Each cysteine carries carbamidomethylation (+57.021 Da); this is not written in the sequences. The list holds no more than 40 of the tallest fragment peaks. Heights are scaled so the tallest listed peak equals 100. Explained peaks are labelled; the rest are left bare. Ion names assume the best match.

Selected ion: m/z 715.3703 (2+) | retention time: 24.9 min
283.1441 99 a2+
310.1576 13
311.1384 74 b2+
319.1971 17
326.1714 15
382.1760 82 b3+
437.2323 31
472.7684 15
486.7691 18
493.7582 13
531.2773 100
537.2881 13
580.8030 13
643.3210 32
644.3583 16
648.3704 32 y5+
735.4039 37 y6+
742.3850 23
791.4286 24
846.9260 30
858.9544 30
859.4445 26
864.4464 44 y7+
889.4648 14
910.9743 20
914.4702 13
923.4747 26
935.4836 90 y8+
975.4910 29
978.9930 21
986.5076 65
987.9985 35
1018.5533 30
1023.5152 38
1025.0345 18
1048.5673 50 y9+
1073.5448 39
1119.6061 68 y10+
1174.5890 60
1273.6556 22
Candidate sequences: {"FYALAESPQLYK": "confident"}
Mods: none
Chemical formula: C69H100N14O19
Protein match: Aspartate--tRNA(Asp/Asn) ligase (aspS, A0A7Y4MUL5)
Location: 197-208
Residues whose order the peaks leave open: F1-Y2, P8-K12

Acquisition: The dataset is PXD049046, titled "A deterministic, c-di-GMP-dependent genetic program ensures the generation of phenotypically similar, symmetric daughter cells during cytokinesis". Species of origin: Myxococcus xanthus. Experimental condition: material: cells; treatment: biotin 100 µM and cephalexin 35 µg/ml; time: 4 h; medium: 1% CTT liquid medium; extract: streptavidin enrichment of biotinylated proteins, on-bead tryptic digest. Cleaved with trypsin. Instrument used: Orbitrap Exploris 480. Fragmentation used: HCD.